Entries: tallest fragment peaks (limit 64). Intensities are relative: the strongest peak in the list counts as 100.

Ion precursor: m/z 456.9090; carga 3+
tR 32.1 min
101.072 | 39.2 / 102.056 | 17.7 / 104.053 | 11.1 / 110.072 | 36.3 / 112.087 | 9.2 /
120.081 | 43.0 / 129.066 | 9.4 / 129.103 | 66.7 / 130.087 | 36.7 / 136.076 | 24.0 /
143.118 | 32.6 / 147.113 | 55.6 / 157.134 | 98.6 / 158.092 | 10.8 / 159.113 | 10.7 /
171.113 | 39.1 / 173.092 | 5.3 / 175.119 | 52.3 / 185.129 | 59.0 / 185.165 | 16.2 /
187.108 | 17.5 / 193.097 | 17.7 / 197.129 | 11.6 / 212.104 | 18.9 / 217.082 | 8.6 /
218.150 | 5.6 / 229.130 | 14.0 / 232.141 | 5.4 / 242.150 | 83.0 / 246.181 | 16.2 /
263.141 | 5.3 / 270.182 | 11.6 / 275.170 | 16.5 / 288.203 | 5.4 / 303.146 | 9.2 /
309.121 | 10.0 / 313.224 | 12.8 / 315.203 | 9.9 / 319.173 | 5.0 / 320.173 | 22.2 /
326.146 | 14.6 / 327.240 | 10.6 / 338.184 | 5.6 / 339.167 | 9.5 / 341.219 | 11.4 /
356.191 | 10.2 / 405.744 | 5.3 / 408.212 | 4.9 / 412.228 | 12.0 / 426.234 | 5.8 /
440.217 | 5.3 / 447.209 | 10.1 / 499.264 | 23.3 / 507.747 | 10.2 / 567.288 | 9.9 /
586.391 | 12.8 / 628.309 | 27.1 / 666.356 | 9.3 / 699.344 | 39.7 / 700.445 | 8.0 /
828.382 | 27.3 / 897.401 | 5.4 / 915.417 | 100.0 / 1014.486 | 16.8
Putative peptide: IAGLVSEAESHGAK - very strong, 99%
Formula: C58H97N17O21
Error: +0.5 ppm
Cleavages seen: 12 of 13
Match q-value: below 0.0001
Source protein: Succinate semialdehyde dehydrogenase (Pden_0243, A1AYL3)
Observed mass: 1367.705 Da
Order not shown by the fragments: I1-A2
Interpreted peaks: 101.072 -> AG-CO internal, 102.056 -> immonium E, 110.072 -> immonium H, 129.066 -> AG internal, 129.103 -> y1-H2O, 130.087 -> y1-NH3, 143.118 -> GL-CO internal, 147.113 -> y1, 157.134 -> a2, 159.113 -> VS-CO internal, 171.113 -> GL internal, 185.129 -> b2, 187.108 -> VS internal, 217.082 -> SE internal, 218.150 -> y2, 242.150 -> b3, 270.182 -> GLV internal, 275.170 -> y3, 341.219 -> AGLV internal, 412.228 -> y4, 499.264 -> y5, 507.747 -> y10(2+), 567.288 -> b12-H2O(2+), 628.309 -> y6, 699.344 -> y7, 828.382 -> y8, 897.401 -> y9-H2O, 915.417 -> y9, 1014.486 -> y10

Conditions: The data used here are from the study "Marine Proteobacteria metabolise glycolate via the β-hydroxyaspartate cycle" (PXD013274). Sample source (organism): Paracoccus denitrificans PD1222. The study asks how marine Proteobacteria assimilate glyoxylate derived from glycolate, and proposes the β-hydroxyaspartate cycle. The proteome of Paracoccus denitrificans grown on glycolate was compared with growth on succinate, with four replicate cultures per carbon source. Recorded for this sample: strain: PD1222; material: cells; time: mid-exponential phase; extract: SDS lysate, tryptic peptides (SP3). The digesting enzyme was trypsin. Instrument used: Q Exactive.